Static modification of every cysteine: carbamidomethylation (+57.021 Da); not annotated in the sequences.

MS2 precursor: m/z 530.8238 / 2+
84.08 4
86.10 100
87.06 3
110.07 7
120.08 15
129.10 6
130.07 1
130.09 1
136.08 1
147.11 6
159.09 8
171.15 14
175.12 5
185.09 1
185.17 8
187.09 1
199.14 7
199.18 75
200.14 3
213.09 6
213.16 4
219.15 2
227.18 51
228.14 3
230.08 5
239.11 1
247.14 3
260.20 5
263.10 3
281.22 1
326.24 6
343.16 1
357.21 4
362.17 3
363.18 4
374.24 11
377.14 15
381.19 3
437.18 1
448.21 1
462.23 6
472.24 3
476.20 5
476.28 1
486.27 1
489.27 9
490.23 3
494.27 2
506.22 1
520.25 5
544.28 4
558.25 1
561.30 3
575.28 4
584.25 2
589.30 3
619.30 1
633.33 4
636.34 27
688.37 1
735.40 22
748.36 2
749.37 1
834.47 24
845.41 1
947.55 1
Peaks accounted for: 147.11 y1, 260.20 y2, 374.24 y3, 489.27 y4, 636.34 y5, 735.40 y6, 834.47 y7, 947.55 y8, 227.18 b2, 326.24 b3, 129.10 y1-H2O, 130.09 y1-NH3, 357.21 y3-NH3, 472.24 y4-NH3, 199.18 a2, 171.15 internal VV-CO, 185.17 internal LV-CO, 199.14 internal VV, 200.14 internal NI-CO, 213.16 internal LV, 219.15 internal VF-CO, 228.14 internal NI, 230.08 internal DN, 247.14 internal VF, 263.10 internal FD, 343.16 internal DNI, 362.17 internal VFD, 377.14 internal FDN, 490.23 internal FDNI, 84.08 imm. K-NH3, 86.10 imm. L/I, 87.06 imm. N, 120.08 imm. F
Proposed peptide: LLVVFDNIK
Conf.: 99%
Share of listed intensity explained: 83%; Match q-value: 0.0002; Protein: Sushi, von Willebrand factor type A, EGF and pentraxin domain-containing protein 1 (DPMN_082738, A0A9D3Y9T2); Position in protein: 920-928; Observed mass: 1059.633 Da; Order not shown by the fragments: none
Probably mixed in: AAHTLWPDLFM(ox)DR (3+), giving 175.12 y1, 381.19 b4, 437.18 y3, 494.27 b5, 584.25 y4

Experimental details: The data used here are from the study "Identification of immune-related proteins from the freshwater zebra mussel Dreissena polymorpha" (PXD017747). Organism(s): Dreissena polymorpha. Proteolysis: trypsin. Instrument used: Q Exactive HF.